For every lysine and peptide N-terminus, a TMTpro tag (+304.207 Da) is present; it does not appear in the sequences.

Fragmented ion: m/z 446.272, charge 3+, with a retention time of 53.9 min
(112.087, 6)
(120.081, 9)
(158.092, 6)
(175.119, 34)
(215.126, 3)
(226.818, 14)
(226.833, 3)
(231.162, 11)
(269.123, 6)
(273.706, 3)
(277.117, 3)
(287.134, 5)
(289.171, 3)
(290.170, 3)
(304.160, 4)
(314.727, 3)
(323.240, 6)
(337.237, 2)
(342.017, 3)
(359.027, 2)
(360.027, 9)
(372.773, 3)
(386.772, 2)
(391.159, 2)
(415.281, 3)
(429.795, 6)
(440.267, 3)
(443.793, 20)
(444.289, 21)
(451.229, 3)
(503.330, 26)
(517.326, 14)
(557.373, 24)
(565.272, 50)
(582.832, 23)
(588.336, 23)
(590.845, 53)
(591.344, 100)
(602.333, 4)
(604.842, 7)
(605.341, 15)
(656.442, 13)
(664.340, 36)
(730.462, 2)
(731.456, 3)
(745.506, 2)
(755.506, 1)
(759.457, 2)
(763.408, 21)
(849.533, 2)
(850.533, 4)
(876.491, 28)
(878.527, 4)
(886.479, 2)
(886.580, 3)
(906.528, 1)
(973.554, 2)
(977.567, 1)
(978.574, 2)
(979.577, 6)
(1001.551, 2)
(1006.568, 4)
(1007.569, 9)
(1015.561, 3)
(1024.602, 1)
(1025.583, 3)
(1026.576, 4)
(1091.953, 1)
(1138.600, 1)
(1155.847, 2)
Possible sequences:
* RLVVGGFER (high, 99%)
Modified residues: only the fixed ones
Elemental formula: C54[13C]7H102N16[15N]2O15
Calculated monoisotopic mass: 1335.7948 Da
Share of listed intensity explained: 43%
Measured neutral mass: 1335.794 Da
Ions assigned:
| m/z | ion |
|---|---|
| 112.087 | imm(R-NH3) |
| 120.081 | imm(F) |
| 158.092 | y1-NH3 |
| 175.119 | y1 |
| 231.162 | b1 2+ |
| 277.117 | int(FE) |
| 287.134 | y2-NH3 |
| 304.160 | y2 |
| 337.237 | b3 2+ |
| 386.772 | b4 2+ |
| 391.159 | int(GGFE) |
| 415.281 | b5 2+ |
| 440.267 | prec-H2O 3+ |
| 443.793 | b6 2+ |
| 451.229 | y3 |
| 517.326 | b7 2+ |
| 557.373 | b2-NH3 |
| 565.272 | y5 |
| 656.442 | b3-NH3 |
| 664.340 | y6 |
| 755.506 | b4-NH3 |
| 763.408 | y7 |
| 876.491 | y8 |
| 886.580 | b6 |

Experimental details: The proteins underwent trypsin digestion. Note that the instrument was Orbitrap Fusion Lumos.